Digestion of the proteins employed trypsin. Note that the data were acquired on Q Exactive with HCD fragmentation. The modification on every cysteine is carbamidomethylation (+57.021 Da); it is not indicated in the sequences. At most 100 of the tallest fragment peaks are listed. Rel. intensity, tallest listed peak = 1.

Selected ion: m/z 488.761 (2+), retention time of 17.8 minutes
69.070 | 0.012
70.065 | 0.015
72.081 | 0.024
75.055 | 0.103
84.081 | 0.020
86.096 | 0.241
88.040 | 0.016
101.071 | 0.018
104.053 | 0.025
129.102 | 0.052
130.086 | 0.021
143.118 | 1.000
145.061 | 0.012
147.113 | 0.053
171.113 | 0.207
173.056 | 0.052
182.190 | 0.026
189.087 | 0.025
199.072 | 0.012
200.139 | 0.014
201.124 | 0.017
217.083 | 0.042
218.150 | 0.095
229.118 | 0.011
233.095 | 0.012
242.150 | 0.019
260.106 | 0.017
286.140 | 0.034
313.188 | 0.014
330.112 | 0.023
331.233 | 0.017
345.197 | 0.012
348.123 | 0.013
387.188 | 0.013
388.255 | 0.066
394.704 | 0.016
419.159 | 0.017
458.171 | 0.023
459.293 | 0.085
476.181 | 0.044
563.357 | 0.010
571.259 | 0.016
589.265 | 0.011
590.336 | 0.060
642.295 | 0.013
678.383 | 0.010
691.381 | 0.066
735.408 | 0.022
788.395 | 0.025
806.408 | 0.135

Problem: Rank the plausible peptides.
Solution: {"GIDTMAGIAK": "99%"}

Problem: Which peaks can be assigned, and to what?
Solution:
mz,ion
147.113,y1
218.150,y2
331.233,y3
388.255,y4
459.293,y5
590.336,y6
691.381,y7
806.408,y8
171.113,b2
286.140,b3
387.188,b4
589.265,b6
129.102,y1-H2O
130.086,y1-NH3
200.139,y2-H2O
201.124,y2-NH3
788.395,y8-H2O
394.704,y8-H2O++
571.259,b6-H2O
143.118,a2
189.087,internal DT-CO
199.072,internal DT-H2O
217.083,internal DT
229.118,internal ID
233.095,internal TM
242.150,internal AGI
260.106,internal MAG
313.188,internal AGIA
330.112,internal DTM-H2O
348.123,internal DTM
419.159,internal DTMA
84.081,K-NH3 immonium
86.096,L/I immonium
88.040,D immonium
104.053,M immonium

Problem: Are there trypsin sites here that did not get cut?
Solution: The peptide contains none.

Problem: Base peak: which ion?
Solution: The ion at m/z 143.118 is a2, corresponding to the first 2 residues (GI), charge 1+, minus CO.